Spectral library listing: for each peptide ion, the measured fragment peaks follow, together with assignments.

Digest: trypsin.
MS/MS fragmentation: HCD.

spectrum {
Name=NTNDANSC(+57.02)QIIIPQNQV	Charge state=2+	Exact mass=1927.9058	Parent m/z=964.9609
1396.672=4 1344.617=36 [b12] 1327.592=12 [b12-NH3] 1326.606=5 [b12-H2O] 1231.532=13 [b11] 1214.509=7 [b11-NH3] 1213.524=2 [b11-H2O] 1197.484=3 1118.447=7 [b10] 1101.423=4 [b10-NH3]
1005.368=3 [b9] 811.467=2 [y7] 698.381=20 [y6] 585.297=100 [y5] 581.301=2 568.270=12 [y5-NH3] 468.218=11 [int(PQNQ)] 451.193=2 445.168=2 [b4] 366.138=9
360.187=8 [y3] 357.187=3 343.160=3 [y3-NH3] 340.160=9 [int(PQN)] 325.150=3 289.096=2 [int(C(+57.02)Q)] 274.091=4 246.144=3 [y2] 243.108=9 [int(QN)] 229.118=3 [y2-NH3]
228.134=5 [y2-H2O] 226.118=16 [int(PQ)] 226.082=3 216.098=3 [b2] 204.086=26 198.123=4 [int(PQ-CO)] 186.076=7 168.065=10 163.059=4 152.056=5
}
Confidence: confident